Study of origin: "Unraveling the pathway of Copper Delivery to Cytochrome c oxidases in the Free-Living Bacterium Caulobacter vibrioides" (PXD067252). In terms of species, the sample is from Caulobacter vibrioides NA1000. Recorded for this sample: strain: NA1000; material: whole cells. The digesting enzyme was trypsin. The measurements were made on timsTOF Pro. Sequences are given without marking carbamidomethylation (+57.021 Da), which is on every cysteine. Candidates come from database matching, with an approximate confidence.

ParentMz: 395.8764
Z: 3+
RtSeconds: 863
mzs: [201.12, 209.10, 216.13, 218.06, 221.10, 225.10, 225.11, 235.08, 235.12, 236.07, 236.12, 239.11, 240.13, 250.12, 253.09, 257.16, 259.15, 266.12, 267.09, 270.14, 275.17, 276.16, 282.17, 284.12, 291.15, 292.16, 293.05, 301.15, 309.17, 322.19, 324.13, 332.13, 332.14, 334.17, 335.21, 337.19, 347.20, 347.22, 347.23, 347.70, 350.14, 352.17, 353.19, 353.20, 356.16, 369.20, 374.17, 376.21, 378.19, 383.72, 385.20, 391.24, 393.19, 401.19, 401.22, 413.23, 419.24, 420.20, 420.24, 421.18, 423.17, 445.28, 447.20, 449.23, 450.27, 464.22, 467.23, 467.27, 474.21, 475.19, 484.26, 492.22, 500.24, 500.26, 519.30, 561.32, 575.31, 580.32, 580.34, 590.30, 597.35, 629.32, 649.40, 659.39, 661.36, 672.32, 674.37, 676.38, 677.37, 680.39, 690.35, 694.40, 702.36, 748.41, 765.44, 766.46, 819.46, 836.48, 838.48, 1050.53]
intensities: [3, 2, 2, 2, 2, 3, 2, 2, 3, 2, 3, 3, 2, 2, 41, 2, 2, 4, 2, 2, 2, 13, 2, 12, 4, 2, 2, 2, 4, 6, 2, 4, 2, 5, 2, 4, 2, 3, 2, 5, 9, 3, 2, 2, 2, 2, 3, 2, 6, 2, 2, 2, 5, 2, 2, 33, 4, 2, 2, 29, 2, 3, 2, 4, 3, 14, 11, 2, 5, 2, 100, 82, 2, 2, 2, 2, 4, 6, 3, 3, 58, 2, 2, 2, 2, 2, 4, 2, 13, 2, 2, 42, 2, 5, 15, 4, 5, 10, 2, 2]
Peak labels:
484.26 y4
492.22 b5
597.35 y5
694.40 y6
253.09 b2
413.23 y3
421.18 b4
765.44 y7
464.22 a5
677.37 y6-NH3
276.16 y2
284.12 internal DPA
467.23 y4-NH3
350.14 b3
580.32 y5-NH3
322.19 internal IAH
378.19 b8-H2O 2+
474.21 b5-H2O
748.41 y7-NH3
347.70 y6 2+
393.19 a4
332.13 b3-H2O
450.27 internal PAAPI
225.10 a2
239.11 internal HT
235.08 b2-H2O
221.10 internal HT-H2O
240.13 internal PAA
702.36 b7
467.27 y9 2+
209.10 internal AH
Rank 1: HDPAAPIAHTR
Posterior probability: 99%
Other contenders: none close
Elemental formula: C51H80N18O15; Calculated monoisotopic mass: 1184.6051 Da; Precursor mass error: +2.0 ppm; Intensity explained: 75%; Bond coverage: 8 of 10; Neutral mass: 1184.607 Da